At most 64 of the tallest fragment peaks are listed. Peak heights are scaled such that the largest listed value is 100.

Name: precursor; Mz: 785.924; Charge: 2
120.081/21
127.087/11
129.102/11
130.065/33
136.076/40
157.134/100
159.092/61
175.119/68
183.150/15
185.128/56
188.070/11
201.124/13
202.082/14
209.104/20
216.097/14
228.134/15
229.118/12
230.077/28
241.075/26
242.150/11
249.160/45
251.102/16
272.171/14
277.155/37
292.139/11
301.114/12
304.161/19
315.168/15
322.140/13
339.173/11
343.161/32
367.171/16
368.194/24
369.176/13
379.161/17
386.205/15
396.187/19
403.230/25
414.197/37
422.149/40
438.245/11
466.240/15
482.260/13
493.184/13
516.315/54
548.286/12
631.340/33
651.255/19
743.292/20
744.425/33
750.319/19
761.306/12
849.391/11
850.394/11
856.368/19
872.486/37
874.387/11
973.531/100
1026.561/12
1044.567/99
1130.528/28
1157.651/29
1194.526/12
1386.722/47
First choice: ALGGDLATQLDIVER - 0.99
PTMs: none | Calculated monoisotopic mass: 1569.8362 Da | Intensity explained: 53% | Backbone bonds with an ion: 12 of 14 | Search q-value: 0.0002 | Taxon: Salpingoeca rosetta | Observed mass: 1569.833 Da | Order not shown by the fragments: A1-L2, G4-D5
Peak labels: 157.134 (a2+); 175.119 (y1+); 185.128 (b2+); 201.124 (int DL-CO); 228.134 (int LGG); 229.118 (int DL); 230.077 (int GGD); 242.150 (b3+); 304.161 (y2+); 343.161 (int LGGD); 386.205 (y3-NH3+); 396.187 (b5-H2O+); 403.230 (y3+); 414.197 (b5+); 516.315 (y4+); 631.340 (y5+); 744.425 (y6+); 872.486 (y7+); 973.531 (y8+); 1026.561 (y9-H2O+); 1044.567 (y9+); 1157.651 (y10+); 1386.722 (y13+)

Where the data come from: Photoaffinity probe (7.5 µM) labelling with UV crosslinking, then click chemistry to biotin-TAMRA. Streptavidin enrichment with on-bead trypsin/Lys-C digestion, or in-gel digestion. Nano-LC on a 50 cm C18 column, DDA on Q Exactive Plus/HF. Enzyme used for proteolysis: trypsin.